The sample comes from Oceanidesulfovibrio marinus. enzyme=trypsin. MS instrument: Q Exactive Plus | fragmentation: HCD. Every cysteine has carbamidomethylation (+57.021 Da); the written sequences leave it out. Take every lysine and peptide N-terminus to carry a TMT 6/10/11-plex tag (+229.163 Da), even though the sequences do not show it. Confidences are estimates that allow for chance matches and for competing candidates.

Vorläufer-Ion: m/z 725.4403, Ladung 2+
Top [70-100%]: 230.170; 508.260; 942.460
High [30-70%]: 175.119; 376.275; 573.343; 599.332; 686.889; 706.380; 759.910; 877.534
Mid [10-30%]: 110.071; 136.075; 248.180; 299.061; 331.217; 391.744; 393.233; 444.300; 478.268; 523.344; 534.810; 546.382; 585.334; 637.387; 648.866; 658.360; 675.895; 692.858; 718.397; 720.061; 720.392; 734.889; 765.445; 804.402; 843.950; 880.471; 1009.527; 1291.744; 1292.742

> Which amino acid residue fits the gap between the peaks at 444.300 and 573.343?
Between the peaks lies a gap of 129.043, matching glutamate (E), for which the residue mass is 129.043.

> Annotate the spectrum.
376.28 [y1 +K], 546.38 [y3 +GL], 877.53 [y6 +PYA], 331.22 [b1 +T], 444.30 [b2 +L], 573.34 [b3 +E], 136.08 [imm(Y)], 230.17 [whole tag]

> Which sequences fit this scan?
#1 TLEPYAGLK (confidence 99%)